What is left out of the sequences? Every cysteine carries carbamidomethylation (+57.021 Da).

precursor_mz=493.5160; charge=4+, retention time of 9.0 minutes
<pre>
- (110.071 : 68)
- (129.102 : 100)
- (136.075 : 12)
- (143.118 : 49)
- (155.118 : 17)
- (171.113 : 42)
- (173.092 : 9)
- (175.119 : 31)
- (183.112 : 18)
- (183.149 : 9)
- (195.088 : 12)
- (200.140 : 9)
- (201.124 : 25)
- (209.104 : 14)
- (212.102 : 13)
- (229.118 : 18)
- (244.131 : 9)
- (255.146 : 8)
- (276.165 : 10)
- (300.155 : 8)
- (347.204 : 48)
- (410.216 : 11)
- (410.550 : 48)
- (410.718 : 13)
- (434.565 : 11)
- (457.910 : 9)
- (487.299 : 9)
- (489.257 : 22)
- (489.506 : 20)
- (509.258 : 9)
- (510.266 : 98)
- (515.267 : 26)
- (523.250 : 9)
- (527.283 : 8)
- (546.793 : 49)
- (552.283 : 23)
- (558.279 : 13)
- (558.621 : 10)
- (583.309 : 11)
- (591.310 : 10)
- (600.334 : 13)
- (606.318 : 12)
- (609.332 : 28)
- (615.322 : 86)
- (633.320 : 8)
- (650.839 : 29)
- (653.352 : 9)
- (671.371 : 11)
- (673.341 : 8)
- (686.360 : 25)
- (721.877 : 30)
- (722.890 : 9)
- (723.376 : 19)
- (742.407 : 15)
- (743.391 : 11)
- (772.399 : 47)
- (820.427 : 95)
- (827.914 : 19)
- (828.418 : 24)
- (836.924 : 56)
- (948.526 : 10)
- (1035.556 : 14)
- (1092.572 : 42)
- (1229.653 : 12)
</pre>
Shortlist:
- KAVETAAAHGSKPNVYATR [0.99]
Mods: none | Theoretical neutral mass: 1970.0334 Da | Explained intensity: 83% | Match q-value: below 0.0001 | From protein: Protein-glutamine gamma-glutamyltransferase K (TGM1, F1MBB7) | Residues whose order the peaks leave open: K1-A2
Marked peaks: 110.071 H immonium; 136.075 Y immonium; 143.118 internal-AV-CO; 171.113 internal-AV; 173.092 internal-TA; 175.119 y1; 183.112 b2-NH3; 195.088 internal-HG; 200.140 b2; 201.124 internal-VE-CO; 209.104 internal-AH; 212.102 internal-PN; 229.118 internal-VE; 244.131 internal-TAA; 276.165 y2; 300.155 internal-AVE; 347.204 y3; 410.216 internal-HGSK; 410.550 y11³⁺; 410.718 y7²⁺; 457.910 y13³⁺; 489.257 precursor-NH3⁴⁺; 489.506 precursor-NH3⁴⁺ M+1; 510.266 y4; 515.267 y15³⁺; 546.793 y10²⁺; 558.279 y16³⁺; 583.309 b6-NH3; 591.310 y17³⁺; 600.334 b6; 606.318 y11-H2O²⁺; 609.332 y5; 615.322 y11²⁺; 650.839 y12²⁺; 671.371 b7; 673.341 b14-NH3²⁺; 686.360 y13²⁺; 721.877 y14²⁺; 723.376 y6; 742.407 b8; 772.399 y15²⁺; 820.427 y7; 827.914 y16-H2O²⁺; 828.418 y16-NH3²⁺; 836.924 y16²⁺; 948.526 y8; 1035.556 y9; 1092.572 y10

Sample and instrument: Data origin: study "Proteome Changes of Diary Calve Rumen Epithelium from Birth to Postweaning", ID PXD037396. Species sampled: Bos taurus. Conditions of this sample: strain: Holstein; material: rumen epithelium. Protease used: trypsin. The mass spectrometer used was Q Exactive HF, with HCD as the fragmentation method.